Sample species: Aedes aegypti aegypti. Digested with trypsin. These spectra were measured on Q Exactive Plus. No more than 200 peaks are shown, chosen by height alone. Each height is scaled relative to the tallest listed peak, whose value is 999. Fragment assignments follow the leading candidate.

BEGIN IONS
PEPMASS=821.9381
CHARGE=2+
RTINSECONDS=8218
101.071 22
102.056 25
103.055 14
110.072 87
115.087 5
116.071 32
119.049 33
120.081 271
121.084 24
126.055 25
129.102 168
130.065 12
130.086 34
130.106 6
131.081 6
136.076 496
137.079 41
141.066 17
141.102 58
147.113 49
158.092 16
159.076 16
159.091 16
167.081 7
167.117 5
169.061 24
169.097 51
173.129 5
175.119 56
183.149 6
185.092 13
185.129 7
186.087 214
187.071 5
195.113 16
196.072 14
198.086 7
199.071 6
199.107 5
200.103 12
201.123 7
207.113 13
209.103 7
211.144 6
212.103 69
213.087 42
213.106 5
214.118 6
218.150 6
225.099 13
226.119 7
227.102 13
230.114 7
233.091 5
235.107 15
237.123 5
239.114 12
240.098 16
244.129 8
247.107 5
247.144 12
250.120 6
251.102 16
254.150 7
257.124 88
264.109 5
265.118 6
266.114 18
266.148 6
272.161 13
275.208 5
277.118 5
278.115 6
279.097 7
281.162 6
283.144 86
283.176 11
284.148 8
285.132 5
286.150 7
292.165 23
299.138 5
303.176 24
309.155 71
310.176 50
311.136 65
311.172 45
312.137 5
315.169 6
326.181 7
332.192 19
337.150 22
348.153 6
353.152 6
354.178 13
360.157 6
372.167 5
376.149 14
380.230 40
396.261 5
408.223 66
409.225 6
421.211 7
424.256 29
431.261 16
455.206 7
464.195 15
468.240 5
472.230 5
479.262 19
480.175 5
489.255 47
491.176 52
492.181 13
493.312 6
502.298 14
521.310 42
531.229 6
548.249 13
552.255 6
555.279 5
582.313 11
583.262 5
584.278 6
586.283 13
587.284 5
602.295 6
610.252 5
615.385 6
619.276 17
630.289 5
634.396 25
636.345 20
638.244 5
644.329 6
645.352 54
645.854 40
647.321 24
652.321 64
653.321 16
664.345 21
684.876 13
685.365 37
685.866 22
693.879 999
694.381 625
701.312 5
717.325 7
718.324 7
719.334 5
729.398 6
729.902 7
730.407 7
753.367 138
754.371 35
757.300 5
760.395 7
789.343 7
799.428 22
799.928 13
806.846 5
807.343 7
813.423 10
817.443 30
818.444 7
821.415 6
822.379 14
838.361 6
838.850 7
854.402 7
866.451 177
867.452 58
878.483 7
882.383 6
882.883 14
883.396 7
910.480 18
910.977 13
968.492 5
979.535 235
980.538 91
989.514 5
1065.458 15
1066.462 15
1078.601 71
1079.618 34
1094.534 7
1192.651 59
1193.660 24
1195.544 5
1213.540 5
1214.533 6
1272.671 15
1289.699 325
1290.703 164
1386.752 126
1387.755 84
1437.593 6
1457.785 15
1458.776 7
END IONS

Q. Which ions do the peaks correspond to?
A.
mz,ion
175.12,y1 +R
303.18,y2 +Q
489.26,y3 +W
652.32,y4 +Y
753.37,y5 +T
866.45,y6 +L
979.54,y7 +L
1078.60,y8 +V
1192.65,y9 +N
1289.70,y10 +P
645.35,y10^2+
1386.75,y11 +P
693.88,y11^2+
1457.79,y12 +A
729.40,y12^2+
186.09,b2 +AN
257.12,b3 +A
354.18,b4 +P
664.35,b7 +PNV
286.15,y2-17
472.23,y3-17
1272.67,y10-17
636.35,y10-18^2+
684.88,y11-18^2+
685.37,y11-17^2+
169.06,b2-17
239.11,b3-18
240.10,b3-17
337.15,b4-17
548.25,b6-17
760.40,b8-17
158.09,a2
326.18,a4
813.42,precursor-17^2+
141.10,AP-28 internal
167.12,PP-28 internal
169.10,AP internal
195.11,PP internal
212.10,PN internal
214.12,NV internal
237.12,TY-28 internal
247.11,TY-18 internal
265.12,TY internal
266.15,APP internal
309.16,PPN internal
311.17,PNV internal
408.22,PPNV internal
424.26,PNVL internal
521.31,PPNVL internal
634.40,PPNVLL internal
101.07,Imm-Q
136.08,Imm-Y
159.09,Imm-W
137.08,Imm-Y isotope
213.11,PN internal isotope
409.23,PPNV internal isotope
645.85,y10^2+ isotope
653.32,y4 isotope
685.87,y11-17^2+ isotope
694.38,y11^2+ isotope
729.90,y12^2+ isotope
730.41,y12^2+ 2nd isotope
754.37,y5 isotope
867.45,y6 isotope
980.54,y7 isotope
1193.66,y9 isotope
1290.70,y10 isotope
1387.76,y11 isotope
1458.78,y12 isotope

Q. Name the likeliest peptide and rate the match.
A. ANAPPNVLLTYWQR [0.99]

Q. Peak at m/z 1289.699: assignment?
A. Peak m/z 1289.699 -> y10: the last 10 residues (PNVLLTYWQR), charge 1+.

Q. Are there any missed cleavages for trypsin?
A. No missed cleavages.

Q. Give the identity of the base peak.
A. Ion y11^2+ is the peak at m/z 693.879: the last 11 residues (PPNVLLTYWQR), charge 2+.